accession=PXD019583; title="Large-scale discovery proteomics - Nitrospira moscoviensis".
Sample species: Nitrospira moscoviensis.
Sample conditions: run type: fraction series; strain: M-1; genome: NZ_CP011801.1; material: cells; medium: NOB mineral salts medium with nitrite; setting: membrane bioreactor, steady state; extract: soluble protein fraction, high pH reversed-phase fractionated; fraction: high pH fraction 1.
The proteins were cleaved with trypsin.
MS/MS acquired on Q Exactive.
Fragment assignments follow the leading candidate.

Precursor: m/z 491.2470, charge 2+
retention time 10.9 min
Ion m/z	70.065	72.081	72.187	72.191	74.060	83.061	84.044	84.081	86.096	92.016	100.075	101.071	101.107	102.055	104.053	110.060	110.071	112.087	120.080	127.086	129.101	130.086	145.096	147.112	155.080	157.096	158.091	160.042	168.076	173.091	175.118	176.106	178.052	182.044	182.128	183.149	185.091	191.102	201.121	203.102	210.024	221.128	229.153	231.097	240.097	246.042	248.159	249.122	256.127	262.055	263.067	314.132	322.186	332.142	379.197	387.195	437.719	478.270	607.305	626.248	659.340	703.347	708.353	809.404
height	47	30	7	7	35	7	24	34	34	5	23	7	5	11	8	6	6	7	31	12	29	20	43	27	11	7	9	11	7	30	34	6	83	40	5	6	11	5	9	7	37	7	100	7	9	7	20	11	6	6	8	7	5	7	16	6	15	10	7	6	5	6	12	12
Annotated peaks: 147.112 (y1), 248.159 (y2), 379.197 (y3), 478.270 (y4), 607.305 (y5), 708.353 (y6), 809.404 (y7), 173.091 (b2), 129.101 (y1-H2O), 130.086 (y1-NH3), 155.080 (b2-H2O), 256.127 (b3-H2O), 145.096 (a2), 314.132 (internal TTE-H2O), 332.142 (internal TTE), 72.081 (imm(V)), 74.060 (imm(T)), 84.044 (imm(E-H2O)), 84.081 (imm(K-NH3)), 101.107 (imm(K)), 102.055 (imm(E)), 104.053 (imm(M))
Proposed sequence: ATTTEVMTK (99%)
Precursor mass error: -5.5 ppm | Explained intensity: 37% | Bonds covered: 7 of 8 | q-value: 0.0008 | From protein: Uncharacterized protein (NITMOv2_1728, A0A0K2GB23) | Taxon: Nitrospira moscoviensis | Neutral mass: 980.479 Da